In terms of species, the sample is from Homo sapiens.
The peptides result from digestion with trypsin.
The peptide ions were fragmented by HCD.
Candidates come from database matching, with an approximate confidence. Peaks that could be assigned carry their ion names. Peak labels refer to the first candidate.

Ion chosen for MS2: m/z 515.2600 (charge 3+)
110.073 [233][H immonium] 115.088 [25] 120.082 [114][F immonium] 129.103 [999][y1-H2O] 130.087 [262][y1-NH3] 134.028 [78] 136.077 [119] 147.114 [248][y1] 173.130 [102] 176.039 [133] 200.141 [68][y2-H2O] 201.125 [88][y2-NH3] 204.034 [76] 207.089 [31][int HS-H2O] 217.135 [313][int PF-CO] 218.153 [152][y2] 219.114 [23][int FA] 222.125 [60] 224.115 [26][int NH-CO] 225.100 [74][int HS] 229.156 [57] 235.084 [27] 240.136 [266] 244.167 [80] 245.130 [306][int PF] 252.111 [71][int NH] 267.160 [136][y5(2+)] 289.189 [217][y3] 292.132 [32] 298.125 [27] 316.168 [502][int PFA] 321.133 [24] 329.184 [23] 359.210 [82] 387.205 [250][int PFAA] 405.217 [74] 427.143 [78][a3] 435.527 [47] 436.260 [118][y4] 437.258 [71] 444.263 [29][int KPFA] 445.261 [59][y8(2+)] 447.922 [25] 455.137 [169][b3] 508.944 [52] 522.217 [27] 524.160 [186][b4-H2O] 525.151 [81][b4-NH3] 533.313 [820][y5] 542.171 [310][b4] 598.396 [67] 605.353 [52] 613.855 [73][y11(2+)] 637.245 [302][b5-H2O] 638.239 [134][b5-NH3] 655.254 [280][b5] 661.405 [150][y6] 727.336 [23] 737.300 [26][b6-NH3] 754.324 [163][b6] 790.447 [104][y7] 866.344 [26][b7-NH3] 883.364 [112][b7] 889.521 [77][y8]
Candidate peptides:
1. [Carbamyl]-C[Carbamidomethyl]NHSLVEKPFAAK [90%]
Mass error: -2.0 ppm | Cleavages seen: 11 of 12 | Protein match: Four and a half LIM domains protein 5 (FHL5, Q5TD97) | Position in protein: 72-84 | Organism: Homo sapiens | Precursor neutral mass: 1542.758 Da